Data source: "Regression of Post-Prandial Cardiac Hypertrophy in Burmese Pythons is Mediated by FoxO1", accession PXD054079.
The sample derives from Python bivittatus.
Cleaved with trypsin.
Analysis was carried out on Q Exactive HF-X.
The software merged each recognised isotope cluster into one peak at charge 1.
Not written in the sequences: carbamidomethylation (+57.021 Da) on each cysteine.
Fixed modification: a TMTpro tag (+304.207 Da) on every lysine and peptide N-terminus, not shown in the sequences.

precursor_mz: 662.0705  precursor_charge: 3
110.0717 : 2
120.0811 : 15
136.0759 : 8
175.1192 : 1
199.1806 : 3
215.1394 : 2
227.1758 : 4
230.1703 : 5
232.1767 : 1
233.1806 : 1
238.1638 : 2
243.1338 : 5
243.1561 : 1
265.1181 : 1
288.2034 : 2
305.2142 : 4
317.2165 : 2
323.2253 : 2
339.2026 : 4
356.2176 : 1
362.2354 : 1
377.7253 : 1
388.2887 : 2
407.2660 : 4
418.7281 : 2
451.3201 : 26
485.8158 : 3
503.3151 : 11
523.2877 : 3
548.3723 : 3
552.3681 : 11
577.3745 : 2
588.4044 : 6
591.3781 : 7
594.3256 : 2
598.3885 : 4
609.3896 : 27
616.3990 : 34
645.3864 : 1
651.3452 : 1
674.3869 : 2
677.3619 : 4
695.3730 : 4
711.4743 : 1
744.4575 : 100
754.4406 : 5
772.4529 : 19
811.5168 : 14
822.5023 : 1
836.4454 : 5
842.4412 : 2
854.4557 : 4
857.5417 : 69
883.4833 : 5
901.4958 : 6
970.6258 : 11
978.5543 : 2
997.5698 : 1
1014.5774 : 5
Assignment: TPIQLLLEYGTK [0.99]
Molecular formula: C80[13C]14H156N16[15N]4O25
Monoisotopic mass: 1983.1902 Da
Precursor error: -0.2 ppm
Share of listed intensity explained: 79%
Backbone bonds with an ion: 10 of 11
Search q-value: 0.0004
Species: Python bivittatus
Peak identities: 136.0759 imm Y, 199.1806 int. LL-28, 215.1394 int. LE-28, 227.1758 int. LL, 243.1338 int. LE, 305.2142 cleaved tag, 339.2026 int. PIQ, 356.2176 int. LLE, 377.7253 y4-18(2+), 451.3201 y1, 503.3151 b2, 552.3681 y2, 588.4044 a3, 591.3781 y3-18, 598.3885 b3-18, 609.3896 y3, 616.3990 b3, 744.4575 b4, 754.4406 y4-18, 772.4529 y4, 857.5417 b5, 883.4833 y5-18, 901.4958 y5, 970.6258 b6, 1014.5774 y6